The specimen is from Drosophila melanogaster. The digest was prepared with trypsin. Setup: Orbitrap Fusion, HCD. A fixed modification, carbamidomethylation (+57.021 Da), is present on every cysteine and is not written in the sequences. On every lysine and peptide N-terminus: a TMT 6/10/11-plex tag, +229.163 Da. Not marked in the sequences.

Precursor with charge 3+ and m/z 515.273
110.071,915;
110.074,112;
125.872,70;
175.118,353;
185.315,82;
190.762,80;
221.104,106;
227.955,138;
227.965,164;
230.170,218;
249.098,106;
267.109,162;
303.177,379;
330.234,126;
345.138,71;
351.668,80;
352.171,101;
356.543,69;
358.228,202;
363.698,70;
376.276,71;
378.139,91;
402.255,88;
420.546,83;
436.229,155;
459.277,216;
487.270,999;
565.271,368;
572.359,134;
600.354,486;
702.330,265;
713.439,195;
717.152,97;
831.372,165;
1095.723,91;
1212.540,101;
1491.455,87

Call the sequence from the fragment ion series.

The neutral mass calculated from the precursor m/z 515.273 and charge 3+ is 1542.797 Da.

y series, C-terminal residue first, counted from water plus a proton (19.018):
y1 175.118: +156.100 = R
y3 436.229: +261.111 = possibly F + N
y4 565.271: +129.042 = E
y5 702.330: +137.059 = H
y6 831.372: +129.042 = E
From the last y ion to the intact peptide (MH+): 712.43 = a gap of unknown composition

b ladder (N-terminus first), start = proton (1.007):
b(n) 358.228: +357.221 = possibly Q, or A + G, after taking off the terminal +229.16
b(n) 487.270: +129.042 = E
b(n) 600.354: +113.084 = L/I
b(n) 713.439: +113.085 = L/I

What the steps support is [gap 357.221]ELLEHE[gap 261.111]R; they leave the rest open. Leu and Ile weigh the same, so both are written L.

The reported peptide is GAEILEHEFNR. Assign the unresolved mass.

357.221 = (+229.16)-GA (calculated 357.222)
261.111 = FN (calculated 261.111)
The whole peptide comes to 1542.799 Da, against 1542.797 measured.

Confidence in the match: confident, 99%
Ions assigned: imm H 110.071 | y(1)+ 175.118 | cleaved tag 230.170 | internal-EH-H2O 249.098 | internal-EH 267.109 | a(2)+ 330.234 | y(5)++ 351.668 | b(2)+ 358.228 | y(3)+ 436.229 | a(3)+ 459.277 | b(3)+ 487.270 | y(4)+ 565.271 | a(4)+ 572.359 | b(4)+ 600.354 | y(5)+ 702.330 | b(5)+ 713.439 | y(6)+ 831.372